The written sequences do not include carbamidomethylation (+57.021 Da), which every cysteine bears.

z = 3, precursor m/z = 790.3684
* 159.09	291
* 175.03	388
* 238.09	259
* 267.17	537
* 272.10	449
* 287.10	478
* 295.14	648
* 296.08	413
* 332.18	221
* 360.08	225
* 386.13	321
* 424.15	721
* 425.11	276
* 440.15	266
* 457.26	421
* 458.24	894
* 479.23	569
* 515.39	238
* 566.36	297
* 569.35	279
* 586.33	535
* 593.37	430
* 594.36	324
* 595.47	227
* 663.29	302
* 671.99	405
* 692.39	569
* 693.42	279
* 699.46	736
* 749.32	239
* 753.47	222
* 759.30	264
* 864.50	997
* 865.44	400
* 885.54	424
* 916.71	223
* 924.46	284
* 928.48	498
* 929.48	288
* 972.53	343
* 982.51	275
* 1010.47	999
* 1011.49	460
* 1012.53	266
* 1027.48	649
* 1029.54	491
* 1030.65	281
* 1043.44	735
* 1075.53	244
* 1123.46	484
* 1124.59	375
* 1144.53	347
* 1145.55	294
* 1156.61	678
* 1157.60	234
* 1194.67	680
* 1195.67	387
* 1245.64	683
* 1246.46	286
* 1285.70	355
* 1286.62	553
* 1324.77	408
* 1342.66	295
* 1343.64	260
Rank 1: [+43.0058]-GHIQNVGDYPTDGSWIQGPER
Assignment confidence: favoured
Explained peaks: 159.09 = imm. W | 175.03 = y1 | 238.09 = b2 | 458.24 = y4 | 479.23 = b4 | 515.39 = y9++ | 569.35 = y5-NH3 | 586.33 = y5 | 593.37 = b5 | 671.99 = y12++ | 692.39 = b6 | 693.42 = b6 13C | 699.46 = y6 | 749.32 = b7 | 753.47 = y13++ | 864.50 = b8 | 865.44 = b8 13C | 885.54 = y7 | 972.53 = y8 | 1027.48 = b9 | 1029.54 = y9 | 1030.65 = y9 13C | 1144.53 = y10 | 1145.55 = y10 13C | 1245.64 = y11 | 1246.46 = y11 13C | 1342.66 = y12 | 1343.64 = y12 13C

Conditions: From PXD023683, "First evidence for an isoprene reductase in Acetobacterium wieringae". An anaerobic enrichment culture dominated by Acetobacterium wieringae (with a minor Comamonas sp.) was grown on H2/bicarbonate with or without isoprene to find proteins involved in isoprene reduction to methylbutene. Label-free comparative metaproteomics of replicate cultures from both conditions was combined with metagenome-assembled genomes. Sample details: organism: enrichment culture (Acetobacterium wieringae and Comamonas sp.); material: cells; medium: H2/bicarbonate minimal medium; treatment: isoprene; time: 10 days. Protease for the digest: trypsin. Instrument and fragmentation method: Orbitrap Fusion Lumos, HCD. The fragment scans are low resolution (about ±0.5 m/z).